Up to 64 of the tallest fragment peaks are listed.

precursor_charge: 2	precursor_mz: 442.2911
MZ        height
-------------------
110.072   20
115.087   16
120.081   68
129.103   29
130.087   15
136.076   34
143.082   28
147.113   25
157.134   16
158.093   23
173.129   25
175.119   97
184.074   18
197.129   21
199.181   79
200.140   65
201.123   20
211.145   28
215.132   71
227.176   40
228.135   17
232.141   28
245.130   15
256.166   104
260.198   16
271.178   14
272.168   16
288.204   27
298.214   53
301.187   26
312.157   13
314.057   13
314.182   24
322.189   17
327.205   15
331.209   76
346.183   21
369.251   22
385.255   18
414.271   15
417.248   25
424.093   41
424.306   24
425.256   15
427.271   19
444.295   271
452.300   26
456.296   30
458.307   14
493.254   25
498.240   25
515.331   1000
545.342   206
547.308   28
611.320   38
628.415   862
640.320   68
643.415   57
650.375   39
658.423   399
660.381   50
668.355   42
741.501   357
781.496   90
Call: AALLALVGR [99%]
Elemental formula: C40H74N12O10 | Calculated mass: 882.5651 Da | Mass error: +2.9 ppm | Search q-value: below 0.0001 | Source protein: Putative transmembrane protein (BN1205_014290, A0A125YJ25) | Residues: 510-518 | Protein's organism: Toxoplasma gondii | Order taken from the database: none
Interpreted peaks:
115.087,a_2
143.082,b_2
158.093,y_1-NH3
175.119,y_1
199.181,internal LL-CO
227.176,internal LL
232.141,y_2
256.166,b_3
298.214,internal ALL
314.182,y_3-NH3
331.209,y_3
369.251,b_4
427.271,y_4-NH3
444.295,y_4
515.331,y_5
628.415,y_6
741.501,y_7

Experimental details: The study's record names Homo sapiens and Toxoplasma gondii RH. Recorded for this sample: strain: RH AP2XII-1 mAID / AP2XI-2 mAID; material: infected human foreskin fibroblast cells; genotype: AP2XII-1 and AP2XI-2 conditional double knockdown (auxin-inducible degron); treatment: indole-3-acetic acid (AP2 depletion); time: 48 h; medium: DMEM with 10% fetal bovine serum. Digestion protease: trypsin. Mass spectrometer used: Q Exactive HF.